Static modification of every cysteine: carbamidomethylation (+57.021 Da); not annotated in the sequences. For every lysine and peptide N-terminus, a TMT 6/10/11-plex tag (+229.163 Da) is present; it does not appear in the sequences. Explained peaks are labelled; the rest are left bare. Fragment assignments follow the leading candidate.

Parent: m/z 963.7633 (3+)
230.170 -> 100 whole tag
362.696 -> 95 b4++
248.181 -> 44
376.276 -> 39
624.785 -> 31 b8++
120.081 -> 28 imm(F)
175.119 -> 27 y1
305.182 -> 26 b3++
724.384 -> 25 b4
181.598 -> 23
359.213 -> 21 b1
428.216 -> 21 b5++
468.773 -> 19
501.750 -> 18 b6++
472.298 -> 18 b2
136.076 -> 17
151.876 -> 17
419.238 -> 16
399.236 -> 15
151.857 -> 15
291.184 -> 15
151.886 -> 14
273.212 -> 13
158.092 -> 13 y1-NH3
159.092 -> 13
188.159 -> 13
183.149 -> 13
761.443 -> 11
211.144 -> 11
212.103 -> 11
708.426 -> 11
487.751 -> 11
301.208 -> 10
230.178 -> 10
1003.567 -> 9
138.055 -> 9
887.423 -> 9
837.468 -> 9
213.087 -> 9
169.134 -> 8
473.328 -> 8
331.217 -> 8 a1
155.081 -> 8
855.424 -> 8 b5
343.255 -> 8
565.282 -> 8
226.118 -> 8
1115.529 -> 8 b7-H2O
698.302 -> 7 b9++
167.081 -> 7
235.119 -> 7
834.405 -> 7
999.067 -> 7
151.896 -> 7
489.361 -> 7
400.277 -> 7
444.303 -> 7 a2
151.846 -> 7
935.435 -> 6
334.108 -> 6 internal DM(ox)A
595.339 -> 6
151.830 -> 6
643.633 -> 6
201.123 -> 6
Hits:
1. ELHDMFMDM(ox)AM(ox)LVESQGEMIDR - 0.80
2. ELHDMFMDM(ox)AMLVESQGEM(ox)IDR - 0.05
These differ only in where the modification sits.

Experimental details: Sample organism: Rattus norvegicus. Conditions of this sample: material: whole brain. Digestion of the proteins employed trypsin. Precursors were fragmented using HCD; instrument: Orbitrap Fusion.